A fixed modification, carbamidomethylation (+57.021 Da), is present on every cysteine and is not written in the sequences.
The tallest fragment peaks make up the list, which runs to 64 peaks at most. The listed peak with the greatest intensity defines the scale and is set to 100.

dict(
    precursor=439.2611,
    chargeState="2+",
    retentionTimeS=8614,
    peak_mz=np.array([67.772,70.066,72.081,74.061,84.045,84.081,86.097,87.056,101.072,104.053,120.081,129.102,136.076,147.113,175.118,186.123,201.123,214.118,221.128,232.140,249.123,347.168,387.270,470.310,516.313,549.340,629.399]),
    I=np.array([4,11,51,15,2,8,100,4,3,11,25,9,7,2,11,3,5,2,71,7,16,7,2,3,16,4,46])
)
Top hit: TFLEIVR
Conf.: moderate
Also possible: TFIEIVR, very low
Observed mass: 876.508 Da
Marked peaks (best match): 72.081: imm(V); 74.061: a1; 84.045: imm(E-18); 86.097: imm(L/I); 120.081: imm(F); 175.118: y1; 221.128: a2; 249.123: b2; 387.270: y3; 516.313: y4; 629.399: y5

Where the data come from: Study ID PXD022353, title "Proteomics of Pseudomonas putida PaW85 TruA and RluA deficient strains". The sample was prepared from Pseudomonas putida KT2440. The sample: strain: PaW85 (KT2440 isogenic); material: whole cells; genotype: truA deletion; medium: M9 glucose + casamino acids; time: mid-log phase. The digesting enzyme was trypsin. The peptides were measured on LTQ Orbitrap XL.